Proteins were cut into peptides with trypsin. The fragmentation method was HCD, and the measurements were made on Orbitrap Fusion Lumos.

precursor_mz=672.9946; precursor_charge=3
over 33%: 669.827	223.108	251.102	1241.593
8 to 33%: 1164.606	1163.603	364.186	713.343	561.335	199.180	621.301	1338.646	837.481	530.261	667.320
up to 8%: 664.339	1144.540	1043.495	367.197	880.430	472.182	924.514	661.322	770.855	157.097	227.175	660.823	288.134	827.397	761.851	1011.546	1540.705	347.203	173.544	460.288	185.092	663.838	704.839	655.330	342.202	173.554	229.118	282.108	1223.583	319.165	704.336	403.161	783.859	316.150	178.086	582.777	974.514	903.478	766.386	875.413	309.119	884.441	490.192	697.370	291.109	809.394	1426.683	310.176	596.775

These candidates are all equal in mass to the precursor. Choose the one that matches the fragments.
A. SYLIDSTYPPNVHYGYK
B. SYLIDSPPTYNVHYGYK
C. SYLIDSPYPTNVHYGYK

Candidate B: SYLIDSPPTYNVHYGYK. Count of matched b and y ions: 14 for A, 18 for B and 16 for C.

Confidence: firm, 99%
Fragment annotation:
mz,ion
157.097,int(SP-CO)
185.092,int(SP)
199.180,int(LI-CO)
223.108,a2
227.175,int(LI)
229.118,int(ID)
251.102,b2
310.176,y2
316.150,int(IDS)
342.202,int(LID)
364.186,b3
367.197,y3
530.261,y4
621.301,y10++
660.823,y11-H2O++
661.322,b6-H2O
667.320,y5
669.827,y11++
704.336,y12-H2O++
704.839,y12-H2O++ iso1
713.343,y12++
761.851,y13-H2O++
766.386,y6
770.855,y13++
827.397,y14++
880.430,y7
1043.495,y8
1144.540,y9
1223.583,y10-H2O
1241.593,y10
1338.646,y11
1540.705,y13